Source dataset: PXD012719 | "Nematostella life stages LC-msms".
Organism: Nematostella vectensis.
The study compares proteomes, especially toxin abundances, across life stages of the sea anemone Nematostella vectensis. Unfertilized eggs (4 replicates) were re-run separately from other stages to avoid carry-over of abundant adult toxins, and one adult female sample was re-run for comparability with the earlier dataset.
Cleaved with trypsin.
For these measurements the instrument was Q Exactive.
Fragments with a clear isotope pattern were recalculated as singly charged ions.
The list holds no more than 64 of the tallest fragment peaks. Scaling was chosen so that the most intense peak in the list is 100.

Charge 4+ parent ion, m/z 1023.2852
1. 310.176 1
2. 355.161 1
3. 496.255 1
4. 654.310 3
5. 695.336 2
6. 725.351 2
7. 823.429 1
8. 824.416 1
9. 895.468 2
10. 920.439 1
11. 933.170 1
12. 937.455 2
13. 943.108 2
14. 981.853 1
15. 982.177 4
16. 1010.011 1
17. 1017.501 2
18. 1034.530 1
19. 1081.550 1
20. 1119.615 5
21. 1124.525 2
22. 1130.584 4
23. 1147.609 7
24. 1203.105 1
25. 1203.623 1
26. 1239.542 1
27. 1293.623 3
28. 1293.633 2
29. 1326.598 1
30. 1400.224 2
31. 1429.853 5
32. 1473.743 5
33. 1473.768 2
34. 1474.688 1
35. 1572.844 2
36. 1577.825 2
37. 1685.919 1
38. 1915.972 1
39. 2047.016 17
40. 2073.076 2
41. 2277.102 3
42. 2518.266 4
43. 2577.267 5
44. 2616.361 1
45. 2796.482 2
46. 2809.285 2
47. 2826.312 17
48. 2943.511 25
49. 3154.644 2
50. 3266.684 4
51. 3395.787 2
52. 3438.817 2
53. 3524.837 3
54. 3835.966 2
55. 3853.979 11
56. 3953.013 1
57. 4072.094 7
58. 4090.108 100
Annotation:
654.310,y6+
725.351,y7+ +A
824.416,y8+ +V
1081.550,y11+ +VSA
1293.633,y13+ +PD
1010.011,y19++
2277.102,y21+ +EE
1203.105,y22++ +K
2518.266,y23+ +L
2943.511,y28+
981.853,y28+++
3395.787,y32+
3524.837,y33+ +E
3853.979,y36+ +ETV
3953.013,y37+ +V
695.336,b6+
823.429,b7+ +K
1034.530,b9+ +NP
1147.609,b10+ +L
1473.768,b14+
1572.844,b15+ +V
1685.919,b16+ +L
933.170,b25+++
3266.684,b30+
3835.966,y36-H2O+
920.439,b8-NH3+
1017.501,b9-NH3+
1130.584,b10-NH3+
1119.615,a10+
4090.108,p+
Interpretation: HVETVEKNPLPSAAVLKEEMRPEVLPDVSAVASFDASK
Match confidence: 0.99
Formula: C180H293N47O59S; Monoisotopic mass: 4089.1092 Da; Intensity explained: 68%; Bonds covered: 17 of 37; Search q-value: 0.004; Protein: Thypedin (NEMVEDRAFT_v1g238389, A7RHW3); Neutral mass: 4089.112 Da